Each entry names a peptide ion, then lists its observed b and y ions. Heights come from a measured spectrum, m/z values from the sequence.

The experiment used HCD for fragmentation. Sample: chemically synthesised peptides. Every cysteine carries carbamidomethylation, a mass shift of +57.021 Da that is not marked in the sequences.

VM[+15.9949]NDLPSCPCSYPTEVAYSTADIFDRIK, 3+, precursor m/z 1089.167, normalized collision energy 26
247.111		310 = b2
361.154		69 = b3
416.298		172 = y3
476.181		723 = b4
583.314		69 = y10²⁺
589.265		448 = b5
664.846		34 = y11²⁺
678.393		69 = y5
700.364		69 = y12²⁺
749.899		34 = y13²⁺
791.477		103 = y6
906.504		69 = y7
913.470		138 = y16²⁺
933.380		103 = b8
1038.518		69 = y18²⁺
1078.589		69 = y9
1165.621		103 = y10
1167.060		448 = y20²⁺
1247.075		69 = y21²⁺
1290.591		69 = y22²⁺
1328.684		103 = y11
1339.117		999 = y23²⁺
1395.659		138 = y24²⁺
1399.722		103 = y12
1453.173		34 = y25²⁺
1825.933		103 = y16

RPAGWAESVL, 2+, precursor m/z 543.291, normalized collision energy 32
132.102		287 = y1
231.170		138 = y2
254.161		32 = b2
284.653		32 = b5²⁺
320.172		96 = b6²⁺
325.198		42 = b3
382.220		42 = b4
384.693		128 = b7²⁺
428.209		170 = b8²⁺
477.743		21 = b9²⁺
568.299		319 = b5
639.336		383 = b6
768.379		584 = b7
855.411		999 = b8
954.479		330 = b9

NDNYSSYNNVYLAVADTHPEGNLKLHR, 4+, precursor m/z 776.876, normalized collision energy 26
175.119		134 = y1
230.077		256 = b2
312.178		24 = y2
344.120		158 = b3
419.256		24 = y7²⁺
425.262		24 = y3
507.183		158 = b4
529.618		49 = y14³⁺
532.304		61 = y9²⁺
553.297		61 = y15³⁺
590.992		49 = y16³⁺
594.215		37 = b5
600.833		49 = y10²⁺
645.346		49 = y17³⁺
651.357		134 = y11²⁺
678.369		24 = y18³⁺
708.871		122 = y12²⁺
744.389		329 = y13²⁺
754.398		24 = y20³⁺
793.924		402 = y14²⁺
808.752		24 = y21³⁺
829.442		804 = y15²⁺
844.311		24 = b7
866.773		61 = y23³⁺
885.984		573 = y16²⁺
921.128		24 = y24³⁺
958.354		49 = b8
967.516		999 = y17²⁺
977.462		24 = b26³⁺
997.485		24 = y26³⁺
1017.050		97 = y18²⁺
1063.601		134 = y9
1072.397		122 = b9
1074.071		37 = y19²⁺
1131.093		61 = y20²⁺
1171.465		73 = b10
1200.660		24 = y10
1212.625		49 = y21²⁺
1334.528		37 = b11
1487.771		24 = y13

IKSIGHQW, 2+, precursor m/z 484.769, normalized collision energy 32
205.097		210 = y1
242.186		150 = b2
333.156		130 = y2
428.227		360 = y7²⁺
470.215		170 = y3
527.236		220 = y4
636.383		110 = b6
640.320		110 = y5
727.352		999 = y6
855.447		290 = y7

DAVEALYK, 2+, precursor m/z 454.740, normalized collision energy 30
147.113		200 = y1
187.071		749 = b2
286.140		90 = b3
310.176		599 = y2
361.708		40 = y6²⁺
423.260		180 = y3
486.219		20 = b5
494.297		500 = y4
623.340		999 = y5
722.408		819 = y6
793.445		20 = y7

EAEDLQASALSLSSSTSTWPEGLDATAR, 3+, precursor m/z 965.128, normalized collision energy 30
175.119		80 = y1
201.087		20 = b2
246.156		30 = y2
418.241		130 = y4
445.157		40 = b4
465.238		150 = y9²⁺
533.268		60 = y5
686.299		50 = b6
703.373		170 = y7
757.336		60 = b7
832.416		60 = y8
844.368		40 = b8
915.405		90 = b9
929.469		999 = y9
933.447		30 = y18²⁺
1028.490		60 = b10
1115.521		180 = b11
1216.596		90 = y11
1228.606		30 = b12
1303.628		80 = y12
1404.675		40 = y13
1491.707		30 = y14
1665.771		20 = y16

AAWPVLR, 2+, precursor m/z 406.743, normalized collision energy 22
143.081		70 = b2
175.119		10 = y1
242.666		70 = y4²⁺
329.161		90 = b3
335.705		410 = y5²⁺
387.271		30 = y3
484.324		999 = y4
670.404		170 = y5
741.441		10 = y6

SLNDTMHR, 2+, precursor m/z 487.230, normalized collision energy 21
175.119		90 = y1
201.123		420 = b2
312.178		90 = y2
315.166		40 = b3
387.172		599 = y6²⁺
430.193		80 = b4
443.218		110 = y3
443.714		160 = y7²⁺
531.241		50 = b5
544.266		200 = y4
659.293		290 = y5
662.281		20 = b6
773.336		999 = y6
799.340		60 = b7

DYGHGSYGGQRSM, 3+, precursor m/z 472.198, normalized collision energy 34
150.058		90 = y1
237.090		50 = y2
261.129		30 = y4²⁺
279.098		40 = b2
289.639		50 = y5²⁺
309.119		20 = b6²⁺
318.150		30 = y6²⁺
390.651		10 = b7²⁺
393.191		260 = y3
399.682		20 = y7²⁺
419.162		20 = b8²⁺
473.178		70 = b4
521.250		330 = y4
530.199		100 = b5
540.238		80 = y10²⁺
568.749		160 = y11²⁺
578.271		539 = y5
589.752		30 = b11²⁺
617.231		240 = b6
633.268		30 = b12²⁺
635.293		999 = y6
650.280		30 = y12²⁺
780.295		40 = b7
798.356		90 = y7
837.316		30 = b8
885.388		50 = y8
894.338		20 = b9
942.410		250 = y9

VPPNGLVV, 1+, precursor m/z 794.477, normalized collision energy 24
197.128		130 = b2
294.181		10 = b3
408.224		60 = b4
465.246		70 = b5
578.330		679 = b6
598.356		340 = y6
677.398		999 = b7
695.409		919 = y7

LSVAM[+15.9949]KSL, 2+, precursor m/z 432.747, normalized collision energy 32
132.102		130 = y1
201.123		689 = b2
219.134		80 = y2
283.154		20 = y5²⁺
300.192		20 = b3
332.689		110 = y6²⁺
347.229		759 = y3
494.264		430 = y4
518.264		20 = b5
565.301		999 = y5
646.359		50 = b6
664.370		420 = y6
733.391		100 = b7
751.402		589 = y7

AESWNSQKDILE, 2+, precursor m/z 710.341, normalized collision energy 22
148.060		320 = y1
201.087		160 = b2
261.145		999 = y2
288.119		80 = b3
374.229		30 = y3
474.198		40 = b4
489.255		30 = y4
523.731		320 = b9²⁺
566.785		220 = y9²⁺
580.273		579 = b10²⁺
588.241		70 = b5
610.301		130 = y10²⁺
617.350		80 = y5
636.815		589 = b11²⁺
674.823		20 = y11²⁺
675.273		20 = b6
745.409		60 = y6
803.332		50 = b7
832.441		160 = y7
931.427		30 = b8
946.484		230 = y8
1046.454		230 = b9
1132.563		70 = y9
1159.538		899 = b10
1219.595		100 = y10
1272.622		170 = b11